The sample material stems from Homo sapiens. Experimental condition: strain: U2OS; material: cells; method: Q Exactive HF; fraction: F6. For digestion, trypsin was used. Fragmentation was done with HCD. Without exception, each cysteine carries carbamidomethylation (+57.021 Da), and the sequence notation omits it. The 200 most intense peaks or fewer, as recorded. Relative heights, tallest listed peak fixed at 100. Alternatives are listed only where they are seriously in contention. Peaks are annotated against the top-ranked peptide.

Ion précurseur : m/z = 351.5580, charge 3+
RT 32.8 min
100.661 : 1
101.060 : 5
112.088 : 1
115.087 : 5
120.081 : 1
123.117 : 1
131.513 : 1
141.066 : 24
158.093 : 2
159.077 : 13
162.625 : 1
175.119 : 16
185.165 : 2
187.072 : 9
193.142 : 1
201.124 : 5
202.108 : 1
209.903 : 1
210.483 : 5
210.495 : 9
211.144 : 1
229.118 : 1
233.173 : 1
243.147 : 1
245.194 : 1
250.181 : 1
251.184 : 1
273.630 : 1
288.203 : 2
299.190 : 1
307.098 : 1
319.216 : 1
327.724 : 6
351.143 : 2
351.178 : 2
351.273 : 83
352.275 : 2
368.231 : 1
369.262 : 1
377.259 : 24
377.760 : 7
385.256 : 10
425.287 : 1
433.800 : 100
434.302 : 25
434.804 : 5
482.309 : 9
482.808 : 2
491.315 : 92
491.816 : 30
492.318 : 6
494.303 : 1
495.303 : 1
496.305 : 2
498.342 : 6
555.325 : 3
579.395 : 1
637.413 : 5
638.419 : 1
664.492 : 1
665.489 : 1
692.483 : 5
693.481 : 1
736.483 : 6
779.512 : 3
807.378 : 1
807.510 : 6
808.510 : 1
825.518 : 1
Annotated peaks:
R-17 immonium 112.09
y1-17 158.09
a2 159.08
y1 175.12
b2 187.07
internal-DL-28 201.12
internal-LP 211.14
internal-DL 229.12
y2 288.20
y5^2+ 327.72
y3-17 368.23
internal-LVR 369.26
y6^2+ 377.26
y6^2+ iso1 377.76
y3 385.26
y7-17^2+ 425.29
y7^2+ 433.80
y7^2+ iso1 434.30
y7^2+ iso2 434.80
y8-18^2+ 482.31
y8-18^2+ iso1 482.81
y8^2+ 491.32
y8^2+ iso1 491.82
y8^2+ iso2 492.32
y4 498.34
b5 555.33
y5-17 637.41
y5-17 iso1 638.42
y6-17 736.48
First choice: ADLVRLPLR
Probability: 99%
Could also be: -
Modified residues: none | Chemical formula: C47H85N15O12 | Precursor mass error: +1.9 ppm | Protein match: NFATC2-interacting protein (NFATC2IP, Q8NCF5) | Organism: Homo sapiens | Order taken from the database: none